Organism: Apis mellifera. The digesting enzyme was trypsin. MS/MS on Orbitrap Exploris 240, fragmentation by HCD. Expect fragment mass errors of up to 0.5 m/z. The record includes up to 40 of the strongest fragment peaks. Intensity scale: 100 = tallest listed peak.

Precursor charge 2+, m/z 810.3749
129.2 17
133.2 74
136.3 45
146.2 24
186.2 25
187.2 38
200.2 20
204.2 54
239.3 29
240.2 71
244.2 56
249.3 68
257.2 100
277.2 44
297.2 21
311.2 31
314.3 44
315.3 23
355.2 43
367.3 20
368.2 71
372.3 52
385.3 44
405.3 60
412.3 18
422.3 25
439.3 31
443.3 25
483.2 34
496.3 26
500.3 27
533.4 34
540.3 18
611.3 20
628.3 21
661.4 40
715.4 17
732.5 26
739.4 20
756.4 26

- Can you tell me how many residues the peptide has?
  14 residues in total.

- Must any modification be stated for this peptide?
  None.

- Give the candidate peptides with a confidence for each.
    YLQQQAGQQDQQAN | very high, 99%

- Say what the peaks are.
  133.2 y1 +N; 204.2 y2 +A; 277.2 b2 +YL; 405.3 b3 +Q; 533.4 b4 +Q; 661.4 b5 +Q; 732.5 b6 +A; 186.2 y2-H2O; 314.3 y3-H2O; 443.3 y4-NH3; 715.4 b6-NH3; 249.3 a2

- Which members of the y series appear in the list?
  y1 and y2.

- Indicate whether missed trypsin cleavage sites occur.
  Zero.

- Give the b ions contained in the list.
  b2, b3, b4, b5 and b6.

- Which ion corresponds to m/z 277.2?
  The peak at m/z 277.2 is b2: the first 2 residues (YL), charge 1+.